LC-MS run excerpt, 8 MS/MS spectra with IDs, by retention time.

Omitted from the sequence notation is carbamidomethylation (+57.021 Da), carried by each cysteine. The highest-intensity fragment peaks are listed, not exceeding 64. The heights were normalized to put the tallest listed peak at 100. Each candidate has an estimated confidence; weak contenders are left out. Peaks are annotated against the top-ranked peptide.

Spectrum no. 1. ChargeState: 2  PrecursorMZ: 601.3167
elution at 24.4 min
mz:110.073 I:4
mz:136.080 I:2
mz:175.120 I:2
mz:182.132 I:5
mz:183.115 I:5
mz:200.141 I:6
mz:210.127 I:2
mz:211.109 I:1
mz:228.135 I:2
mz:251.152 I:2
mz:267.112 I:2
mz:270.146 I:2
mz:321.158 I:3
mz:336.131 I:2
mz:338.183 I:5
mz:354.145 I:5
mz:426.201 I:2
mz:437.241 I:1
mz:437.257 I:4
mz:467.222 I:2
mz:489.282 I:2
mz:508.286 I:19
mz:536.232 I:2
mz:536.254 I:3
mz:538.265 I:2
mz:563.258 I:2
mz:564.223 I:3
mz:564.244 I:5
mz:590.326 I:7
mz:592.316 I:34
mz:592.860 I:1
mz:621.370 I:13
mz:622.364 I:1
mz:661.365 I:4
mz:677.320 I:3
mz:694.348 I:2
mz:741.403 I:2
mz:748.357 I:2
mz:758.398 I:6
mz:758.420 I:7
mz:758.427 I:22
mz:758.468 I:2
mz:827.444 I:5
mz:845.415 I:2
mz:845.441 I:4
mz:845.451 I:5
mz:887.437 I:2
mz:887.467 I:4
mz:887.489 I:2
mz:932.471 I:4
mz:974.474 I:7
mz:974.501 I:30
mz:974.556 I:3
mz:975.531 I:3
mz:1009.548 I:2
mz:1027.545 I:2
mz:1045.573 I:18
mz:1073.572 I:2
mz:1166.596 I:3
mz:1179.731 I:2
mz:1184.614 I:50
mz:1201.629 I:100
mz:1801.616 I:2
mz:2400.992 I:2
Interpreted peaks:
y1 175.120
y2 338.183
y4 508.286
y5 621.370
y6 758.427
y7 887.467
y8 974.501
y9 1073.572
b2 228.135
b6 694.348
y2-NH3 321.158
y6-NH3 741.403
b2-H2O 210.127
b2-NH3 211.109
b4-H2O 426.201
b5-H2O 563.258
b5-NH3 564.244
b6-NH3 677.320
b7-NH3 748.357
a2 200.141
precursor-H2O++ 592.316
precursor 1201.629
internal SEHI 467.222
immonium H 110.073
Ranking:
1. QVSEHIAVYR [0.99]
Modified residues: none
Chemical formula: C53H84N16O16
Precursor error: -5.2 ppm
Share of listed intensity explained: 59%
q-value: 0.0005
Precursor neutral mass: 1200.619 Da

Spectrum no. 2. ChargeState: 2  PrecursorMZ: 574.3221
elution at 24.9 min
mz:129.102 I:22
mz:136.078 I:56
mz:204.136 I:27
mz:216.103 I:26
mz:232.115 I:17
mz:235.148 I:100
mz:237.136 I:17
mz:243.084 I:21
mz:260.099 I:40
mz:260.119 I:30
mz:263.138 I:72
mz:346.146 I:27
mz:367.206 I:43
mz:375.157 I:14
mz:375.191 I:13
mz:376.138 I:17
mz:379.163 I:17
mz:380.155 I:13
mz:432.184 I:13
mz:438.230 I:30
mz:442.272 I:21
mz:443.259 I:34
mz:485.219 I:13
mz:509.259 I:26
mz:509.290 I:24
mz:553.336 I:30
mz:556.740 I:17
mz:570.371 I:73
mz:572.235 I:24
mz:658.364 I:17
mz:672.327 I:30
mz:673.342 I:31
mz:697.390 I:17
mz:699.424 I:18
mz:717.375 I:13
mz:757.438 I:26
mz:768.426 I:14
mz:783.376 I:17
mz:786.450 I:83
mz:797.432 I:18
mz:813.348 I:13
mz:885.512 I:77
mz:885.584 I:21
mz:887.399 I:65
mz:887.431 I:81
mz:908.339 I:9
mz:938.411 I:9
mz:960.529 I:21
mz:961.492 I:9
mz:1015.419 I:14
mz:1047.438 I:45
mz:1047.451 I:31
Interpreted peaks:
y5 570.371
y7 786.450
y8 885.512
y8++ 443.259
b2 263.138
y1-H2O 129.102
Ranking:
1. YVVSEPLGRK [0.90]
Modified residues: none
Chemical formula: C52H86N14O15
Precursor error: -8.8 ppm
Share of listed intensity explained: 23%
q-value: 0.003
Precursor neutral mass: 1146.630 Da

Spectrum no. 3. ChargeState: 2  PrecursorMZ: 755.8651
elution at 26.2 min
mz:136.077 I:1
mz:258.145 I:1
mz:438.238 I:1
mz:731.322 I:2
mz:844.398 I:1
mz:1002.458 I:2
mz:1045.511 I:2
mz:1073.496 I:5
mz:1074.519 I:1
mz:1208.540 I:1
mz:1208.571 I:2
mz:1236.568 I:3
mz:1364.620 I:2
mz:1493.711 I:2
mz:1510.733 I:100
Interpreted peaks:
y3 438.238
b6 731.322
b7 844.398
b9 1002.458
b10 1073.496
b11 1236.568
b12 1364.620
y2-NH3 258.145
a10 1045.511
a11 1208.571
precursor 1510.733
immonium Y 136.077
Ranking:
1. RGVCEEITGAYQK [0.90]
Modified residues: only the fixed ones
Chemical formula: C63H103N19O22S
Precursor error: -5.9 ppm
Share of listed intensity explained: 97%
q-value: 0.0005
Precursor neutral mass: 1509.716 Da

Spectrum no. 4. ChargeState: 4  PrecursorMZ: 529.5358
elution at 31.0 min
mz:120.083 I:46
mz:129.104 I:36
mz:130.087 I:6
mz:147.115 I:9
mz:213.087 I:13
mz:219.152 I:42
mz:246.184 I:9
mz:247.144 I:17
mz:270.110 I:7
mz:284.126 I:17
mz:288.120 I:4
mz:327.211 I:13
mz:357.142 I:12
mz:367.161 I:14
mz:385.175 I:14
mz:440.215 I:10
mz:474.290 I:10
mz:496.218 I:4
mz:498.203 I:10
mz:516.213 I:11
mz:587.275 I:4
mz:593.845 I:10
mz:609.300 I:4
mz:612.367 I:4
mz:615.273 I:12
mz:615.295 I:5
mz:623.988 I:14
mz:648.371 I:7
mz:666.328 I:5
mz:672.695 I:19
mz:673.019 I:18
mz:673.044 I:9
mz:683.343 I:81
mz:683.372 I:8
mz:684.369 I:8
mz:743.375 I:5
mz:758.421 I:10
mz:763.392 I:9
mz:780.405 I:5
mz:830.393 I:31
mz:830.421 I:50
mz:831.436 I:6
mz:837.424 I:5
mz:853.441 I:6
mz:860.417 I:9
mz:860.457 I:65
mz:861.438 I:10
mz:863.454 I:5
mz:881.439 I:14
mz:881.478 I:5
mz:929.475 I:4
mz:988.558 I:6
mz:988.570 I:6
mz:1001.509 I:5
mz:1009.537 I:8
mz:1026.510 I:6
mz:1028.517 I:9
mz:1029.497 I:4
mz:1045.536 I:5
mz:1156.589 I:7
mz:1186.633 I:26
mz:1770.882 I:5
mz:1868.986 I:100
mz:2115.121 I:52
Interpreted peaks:
y1 147.115
y2 246.184
y6 648.371
y7 763.392
y8 860.457
y9 988.558
y11 1186.633
y18 1868.986
y19+++ 672.695
b2 247.144
b9 929.475
b17 1770.882
b18+++ 623.988
y1-NH3 130.087
a2 219.152
precursor 2115.121
internal DAT-H2O 270.110
internal DAT 288.120
internal GIR 327.211
internal PGSD 357.142
internal PDATM 516.213
immonium F 120.083
Ranking:
1. VFGIRPGSDPTKPDATMVVK [0.99]
Modified residues: none
Chemical formula: C94H155N25O28S
Precursor error: -2.5 ppm
Share of listed intensity explained: 49%
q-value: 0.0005
Precursor neutral mass: 2114.114 Da

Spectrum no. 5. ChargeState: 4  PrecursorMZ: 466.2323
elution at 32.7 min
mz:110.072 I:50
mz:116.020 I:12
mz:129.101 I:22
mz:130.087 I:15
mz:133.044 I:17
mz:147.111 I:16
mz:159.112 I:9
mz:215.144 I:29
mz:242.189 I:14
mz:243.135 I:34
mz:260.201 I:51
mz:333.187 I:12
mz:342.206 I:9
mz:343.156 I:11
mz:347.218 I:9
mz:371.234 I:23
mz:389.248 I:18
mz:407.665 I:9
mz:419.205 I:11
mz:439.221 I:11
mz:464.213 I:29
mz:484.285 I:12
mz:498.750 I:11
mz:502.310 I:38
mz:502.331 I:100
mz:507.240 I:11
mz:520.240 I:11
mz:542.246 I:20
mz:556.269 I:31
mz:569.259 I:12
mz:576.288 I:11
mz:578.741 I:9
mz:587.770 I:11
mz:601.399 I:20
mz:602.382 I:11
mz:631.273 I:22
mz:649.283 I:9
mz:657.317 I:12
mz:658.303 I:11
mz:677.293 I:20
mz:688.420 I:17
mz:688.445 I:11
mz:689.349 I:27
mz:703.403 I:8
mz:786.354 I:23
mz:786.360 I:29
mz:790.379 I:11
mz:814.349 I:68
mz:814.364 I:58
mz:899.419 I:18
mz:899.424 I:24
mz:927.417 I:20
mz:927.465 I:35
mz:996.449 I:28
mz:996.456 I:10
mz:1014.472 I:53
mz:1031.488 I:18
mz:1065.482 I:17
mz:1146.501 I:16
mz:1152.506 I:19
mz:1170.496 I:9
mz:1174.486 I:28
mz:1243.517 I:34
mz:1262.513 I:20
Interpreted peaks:
y1 147.111
y2 260.201
y4 502.331
y5 601.399
y6 688.420
b4 556.269
b5++ 343.156
b6 814.349
b7 927.417
b7++ 464.213
b8 1014.472
b9 1174.486
b10++ 631.273
y1-H2O 129.101
y1-NH3 130.087
y3-H2O 371.234
b8-H2O 996.456
b9-H2O++ 578.741
b10-H2O 1243.517
a6 786.354
a9 1146.501
internal EL 243.135
internal FRD 419.205
immonium H 110.072
immonium C(cam) 133.044
Ranking:
1. HFRDEELSCSVLELK [0.99]
Modified residues: only the fixed ones
Chemical formula: C80H128N22O27S
Precursor error: -2.1 ppm
Share of listed intensity explained: 52%
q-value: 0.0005
Precursor neutral mass: 1860.900 Da

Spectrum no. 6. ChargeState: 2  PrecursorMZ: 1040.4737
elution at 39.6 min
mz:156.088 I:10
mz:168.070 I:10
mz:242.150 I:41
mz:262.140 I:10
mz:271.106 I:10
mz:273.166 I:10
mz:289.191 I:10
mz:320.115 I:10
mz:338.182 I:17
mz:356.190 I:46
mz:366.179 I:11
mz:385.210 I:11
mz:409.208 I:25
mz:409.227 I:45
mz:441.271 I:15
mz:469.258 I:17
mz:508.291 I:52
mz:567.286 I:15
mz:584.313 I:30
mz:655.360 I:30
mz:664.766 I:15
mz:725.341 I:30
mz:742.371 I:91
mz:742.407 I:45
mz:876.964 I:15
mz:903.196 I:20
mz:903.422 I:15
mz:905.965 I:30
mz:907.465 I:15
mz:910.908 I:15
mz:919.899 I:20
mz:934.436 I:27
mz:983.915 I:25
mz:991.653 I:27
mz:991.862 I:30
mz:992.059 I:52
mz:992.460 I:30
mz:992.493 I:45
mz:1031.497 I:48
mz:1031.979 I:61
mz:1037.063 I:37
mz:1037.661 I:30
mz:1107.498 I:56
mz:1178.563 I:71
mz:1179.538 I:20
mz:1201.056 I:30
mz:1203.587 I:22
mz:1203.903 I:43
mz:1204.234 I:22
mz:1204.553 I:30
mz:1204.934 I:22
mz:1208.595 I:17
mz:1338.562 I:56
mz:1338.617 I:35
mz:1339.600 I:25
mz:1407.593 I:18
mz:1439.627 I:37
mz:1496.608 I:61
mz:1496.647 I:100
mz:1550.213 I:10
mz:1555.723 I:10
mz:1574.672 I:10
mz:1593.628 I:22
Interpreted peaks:
y3 409.227
y4 508.291
y5 655.360
y8 992.493
y9 1107.498
y10 1178.563
y12 1439.627
y13 1496.647
y16++ 919.899
y17++ 983.915
b2 242.150
b3 356.190
b5 584.313
b7 742.371
b12 1338.562
y16-H2O++ 910.908
b3-H2O 338.182
b5-NH3 567.286
b7-NH3 725.341
b13-H2O 1407.593
precursor-NH3++ 1031.979
Ranking:
1. LQNLDGTCADSYSFVFSR [0.99]
Modified residues: only the fixed ones
Chemical formula: C90H134N24O31S
Precursor error: -1.9 ppm
Share of listed intensity explained: 48%
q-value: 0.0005
Precursor neutral mass: 2078.933 Da

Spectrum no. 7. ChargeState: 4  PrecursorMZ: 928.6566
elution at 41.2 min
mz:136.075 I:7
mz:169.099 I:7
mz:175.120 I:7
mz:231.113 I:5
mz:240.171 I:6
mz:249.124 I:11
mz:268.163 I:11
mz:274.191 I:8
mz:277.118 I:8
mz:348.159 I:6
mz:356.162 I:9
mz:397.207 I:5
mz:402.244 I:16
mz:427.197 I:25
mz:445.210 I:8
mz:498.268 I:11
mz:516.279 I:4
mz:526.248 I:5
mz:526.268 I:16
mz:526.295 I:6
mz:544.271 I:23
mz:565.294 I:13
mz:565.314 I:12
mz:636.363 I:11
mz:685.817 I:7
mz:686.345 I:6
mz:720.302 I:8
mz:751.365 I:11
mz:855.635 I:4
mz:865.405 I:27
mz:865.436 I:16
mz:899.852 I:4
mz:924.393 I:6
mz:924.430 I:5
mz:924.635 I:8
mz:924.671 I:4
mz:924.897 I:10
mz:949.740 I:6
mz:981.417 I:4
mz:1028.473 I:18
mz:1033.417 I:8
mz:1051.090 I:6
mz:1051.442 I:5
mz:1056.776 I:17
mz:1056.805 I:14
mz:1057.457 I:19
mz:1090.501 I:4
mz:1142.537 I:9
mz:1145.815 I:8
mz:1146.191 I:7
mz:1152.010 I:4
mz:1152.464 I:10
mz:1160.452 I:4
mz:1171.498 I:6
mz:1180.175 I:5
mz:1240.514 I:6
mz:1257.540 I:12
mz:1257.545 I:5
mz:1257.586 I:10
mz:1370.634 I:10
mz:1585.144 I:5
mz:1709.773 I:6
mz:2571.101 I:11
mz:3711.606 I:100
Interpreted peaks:
y1 175.120
y2 274.191
y3 402.244
y4 565.314
y6 751.365
y7 865.405
y8 1028.473
y9 1142.537
y10 1257.545
y11 1370.634
y11++ 685.817
y26+++ 1056.776
y29+++ 1145.815
b2 277.118
b4 445.210
b5 544.271
b20++ 1171.498
y10-NH3 1240.514
b3-H2O 356.162
b4-H2O 427.197
b5-H2O 526.268
a2 249.124
a5 516.279
precursor-NH3++++ 924.393
precursor 3711.606
internal PAV 268.163
immonium Y 136.075
Ranking:
1. EFPAVPYSAWDFNDNKCNGEIDNYNDAYQVR [0.90]
Modified residues: only the fixed ones
Chemical formula: C164H227N43O55S
Precursor error: -1.0 ppm
Share of listed intensity explained: 58%
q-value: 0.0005
Precursor neutral mass: 3710.597 Da

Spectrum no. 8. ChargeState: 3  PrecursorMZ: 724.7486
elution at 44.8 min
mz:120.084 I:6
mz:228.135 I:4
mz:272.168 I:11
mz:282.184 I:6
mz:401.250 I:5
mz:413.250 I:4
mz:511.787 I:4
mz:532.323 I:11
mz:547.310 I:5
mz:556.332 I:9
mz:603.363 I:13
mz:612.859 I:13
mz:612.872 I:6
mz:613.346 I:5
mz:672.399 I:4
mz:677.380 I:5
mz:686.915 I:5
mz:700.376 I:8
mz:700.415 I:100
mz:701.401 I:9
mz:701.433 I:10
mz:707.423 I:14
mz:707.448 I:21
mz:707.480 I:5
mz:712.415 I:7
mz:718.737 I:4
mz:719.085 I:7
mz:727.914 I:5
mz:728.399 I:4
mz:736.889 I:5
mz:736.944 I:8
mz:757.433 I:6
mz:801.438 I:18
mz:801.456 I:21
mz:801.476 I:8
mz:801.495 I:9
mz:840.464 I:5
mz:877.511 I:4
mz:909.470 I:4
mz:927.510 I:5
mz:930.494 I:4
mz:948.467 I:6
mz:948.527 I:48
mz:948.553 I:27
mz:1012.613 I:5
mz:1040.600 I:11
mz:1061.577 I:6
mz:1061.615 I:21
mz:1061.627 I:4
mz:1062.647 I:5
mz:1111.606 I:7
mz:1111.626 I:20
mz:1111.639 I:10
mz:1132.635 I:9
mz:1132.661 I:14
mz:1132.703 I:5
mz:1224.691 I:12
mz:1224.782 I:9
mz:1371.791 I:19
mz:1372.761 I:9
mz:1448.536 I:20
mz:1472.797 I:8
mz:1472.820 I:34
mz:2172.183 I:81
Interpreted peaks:
y2 272.168
y4 532.323
y5 603.363
y6 700.415
y7 801.456
y8 948.527
y9 1061.615
y10 1132.661
b5 613.346
b6 712.415
b7 840.464
b8 927.510
b9 1040.600
b10 1111.626
b11 1224.691
b11++ 612.859
b12 1371.791
b13 1472.820
b16++ 877.511
b9-H2O++ 511.787
b10-H2O++ 547.310
b12-H2O++ 677.380
b13-H2O++ 727.914
b13-NH3++ 728.399
precursor-H2O+++ 718.737
precursor-NH3+++ 719.085
internal VQ 228.135
internal PAL 282.184
immonium F 120.084
Ranking:
1. LKHSFVQSLALFTPALFPR [0.99]
Modified residues: none
Chemical formula: C105H162N26O24
Precursor error: -0.7 ppm
Share of listed intensity explained: 53%
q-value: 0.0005
Precursor neutral mass: 2171.224 Da

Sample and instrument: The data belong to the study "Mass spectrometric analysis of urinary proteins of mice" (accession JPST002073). The sample analysed here came from Mus musculus. Recorded for this sample: material: urine. Proteolysis was carried out with trypsin. The experiment used TripleTOF 5600 as its mass spectrometer.